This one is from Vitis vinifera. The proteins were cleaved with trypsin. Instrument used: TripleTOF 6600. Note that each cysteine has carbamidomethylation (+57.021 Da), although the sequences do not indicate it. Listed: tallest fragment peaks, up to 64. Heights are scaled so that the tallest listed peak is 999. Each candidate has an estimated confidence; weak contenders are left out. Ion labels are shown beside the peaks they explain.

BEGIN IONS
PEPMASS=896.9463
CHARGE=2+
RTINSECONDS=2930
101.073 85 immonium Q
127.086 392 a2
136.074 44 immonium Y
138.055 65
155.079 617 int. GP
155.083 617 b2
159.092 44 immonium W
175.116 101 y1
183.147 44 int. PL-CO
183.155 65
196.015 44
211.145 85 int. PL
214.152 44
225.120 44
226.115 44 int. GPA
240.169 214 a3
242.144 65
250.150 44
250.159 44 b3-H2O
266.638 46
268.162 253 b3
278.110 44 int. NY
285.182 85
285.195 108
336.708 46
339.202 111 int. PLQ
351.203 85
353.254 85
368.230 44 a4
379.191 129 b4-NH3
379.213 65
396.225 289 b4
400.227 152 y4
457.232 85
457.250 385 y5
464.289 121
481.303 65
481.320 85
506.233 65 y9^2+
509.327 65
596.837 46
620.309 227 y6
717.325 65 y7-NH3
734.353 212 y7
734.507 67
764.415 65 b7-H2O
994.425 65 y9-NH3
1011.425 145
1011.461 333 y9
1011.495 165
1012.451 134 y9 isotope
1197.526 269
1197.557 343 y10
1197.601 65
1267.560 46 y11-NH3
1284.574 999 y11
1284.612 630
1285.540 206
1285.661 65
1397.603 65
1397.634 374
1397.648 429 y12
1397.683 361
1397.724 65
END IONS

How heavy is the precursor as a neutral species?
Subtract 1.00728 from the m/z and multiply the result by 2: 1791.878 Da.

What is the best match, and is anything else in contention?
GPLQISWNYNYGPAGR
Match confidence: 0.99
Close rivals: -

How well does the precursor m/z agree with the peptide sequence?
Error +4.9 ppm vs. calculated m/z 896.9419.